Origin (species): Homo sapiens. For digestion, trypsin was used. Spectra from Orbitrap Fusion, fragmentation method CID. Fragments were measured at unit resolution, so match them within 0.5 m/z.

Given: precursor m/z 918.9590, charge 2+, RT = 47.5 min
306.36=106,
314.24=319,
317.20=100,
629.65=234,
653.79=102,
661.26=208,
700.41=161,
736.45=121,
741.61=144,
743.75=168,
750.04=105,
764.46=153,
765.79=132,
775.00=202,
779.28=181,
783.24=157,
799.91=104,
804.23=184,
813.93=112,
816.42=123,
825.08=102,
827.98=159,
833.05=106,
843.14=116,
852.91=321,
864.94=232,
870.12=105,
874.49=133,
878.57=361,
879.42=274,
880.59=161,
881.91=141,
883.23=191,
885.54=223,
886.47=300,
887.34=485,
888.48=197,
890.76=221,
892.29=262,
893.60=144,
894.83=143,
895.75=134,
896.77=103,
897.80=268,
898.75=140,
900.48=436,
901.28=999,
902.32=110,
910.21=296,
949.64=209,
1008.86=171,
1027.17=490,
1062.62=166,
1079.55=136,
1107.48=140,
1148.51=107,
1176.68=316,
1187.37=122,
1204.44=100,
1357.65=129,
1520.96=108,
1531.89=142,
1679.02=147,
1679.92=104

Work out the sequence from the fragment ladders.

Converting the precursor at m/z 918.9590 (2+) to neutral mass gives 1835.903 Da.

Stepping through the y ions from the C-terminus, beginning from water plus a proton (19.018):
y2 306.36: +287.34 = perhaps M + R, or T + W (order unknown)
y? 661.26: +354.90 = a stretch that the mass alone does not identify
y? 1187.37: +526.11 = a stretch that the mass alone does not identify
y? 1357.65: +170.28 = perhaps A + V, or G + L/I (order unknown)
y? 1520.96: +163.31 = Y
From: last y ion; to: whole peptide (MH+); difference: 315.95 = S with the terminal +229.16

b ladder, starting at 1.007 for a proton, read from the N-terminus:
b1 317.20: +316.19 = S with the terminal +229.16
b? 764.46: +447.26 = a stretch that the mass alone does not identify
b? 878.57: +114.11 = N
b? 949.64: +71.07 = A
b? 1062.62: +112.98 = L/I
b? 1176.68: +114.06 = N
b? 1531.89: +355.21 = a stretch that the mass alone does not identify
The gap from the last b ion to the whole peptide (MH+, less water) is 287.01, which corresponds to perhaps M + R, or T + W (order unknown)

Between the cleavages of b 764.46 and y 1187.37, by the precursor mass: 113.91 = N

These steps get as far as (+229.16)-SY{170.28}NNALN{355.21}{287.34}, leaving the gaps open. I and L are not distinguished.

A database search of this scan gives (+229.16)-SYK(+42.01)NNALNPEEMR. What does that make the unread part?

170.28: K(+42.01), 170.106 by calculation
355.21: PEE, 355.138 by calculation
287.34: MR, 287.142 by calculation
Its calculated mass is 1835.904 Da, and the precursor gives 1835.903.

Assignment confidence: 0.99
Fragment annotation: y2 (306.36), b1 (317.20), y5 (661.26), a4 (736.45), b4 (764.46), b5 (878.57), p-18^2+ (910.21), b6 (949.64), b7 (1062.62), b8 (1176.68), y10 (1187.37), y11 (1357.65), y12 (1520.96), b11 (1531.89)